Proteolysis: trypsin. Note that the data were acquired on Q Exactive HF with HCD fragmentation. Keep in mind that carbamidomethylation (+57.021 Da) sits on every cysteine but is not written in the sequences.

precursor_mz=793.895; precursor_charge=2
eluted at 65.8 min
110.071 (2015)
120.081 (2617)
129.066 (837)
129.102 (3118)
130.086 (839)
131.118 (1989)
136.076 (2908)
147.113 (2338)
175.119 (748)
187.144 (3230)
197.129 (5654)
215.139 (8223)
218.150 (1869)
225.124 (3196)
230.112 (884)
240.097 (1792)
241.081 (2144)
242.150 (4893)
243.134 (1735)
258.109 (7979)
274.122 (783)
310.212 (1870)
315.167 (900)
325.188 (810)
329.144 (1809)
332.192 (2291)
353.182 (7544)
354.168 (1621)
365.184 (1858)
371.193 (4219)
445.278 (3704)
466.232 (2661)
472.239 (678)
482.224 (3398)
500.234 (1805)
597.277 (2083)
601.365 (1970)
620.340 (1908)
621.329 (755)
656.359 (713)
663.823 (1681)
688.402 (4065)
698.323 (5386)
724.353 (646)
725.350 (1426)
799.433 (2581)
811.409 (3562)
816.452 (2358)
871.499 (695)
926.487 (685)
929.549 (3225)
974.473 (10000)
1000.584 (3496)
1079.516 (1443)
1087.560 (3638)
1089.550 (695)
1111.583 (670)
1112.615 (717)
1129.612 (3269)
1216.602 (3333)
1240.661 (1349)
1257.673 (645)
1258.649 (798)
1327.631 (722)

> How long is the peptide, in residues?
It has 13 residues.

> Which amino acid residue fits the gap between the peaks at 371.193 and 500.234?
The distance between the peaks is 129.041, which fits the residue mass of glutamate (E), 129.043.

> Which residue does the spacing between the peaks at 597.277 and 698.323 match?
The gap comes to 101.046. The residue that fits is threonine (T), residue mass 101.048.

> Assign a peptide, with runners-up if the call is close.
ELQEIYLTMTSMK
How sure: almost certain

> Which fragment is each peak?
{"y1-H2O": 129.102, "y1-NH3": 130.086, "imm(Y)": 136.076, "y1": 147.113, "a2": 215.139, "b2-H2O": 225.124, "internal QE-CO": 230.112, "internal QE-H2O": 240.097, "internal LQ": 242.150, "b2": 243.134, "internal QE": 258.109, "b3-H2O": 353.182, "b3-NH3": 354.168, "y3": 365.184, "b3": 371.193, "y4": 466.232, "a4": 472.239, "b4-H2O": 482.224, "b4": 500.234, "y5": 597.277, "y11-H2O++": 663.823, "y6": 698.323, "y7": 811.409, "y8": 974.473, "y9": 1087.560, "y10": 1216.602, "y11-NH3": 1327.631}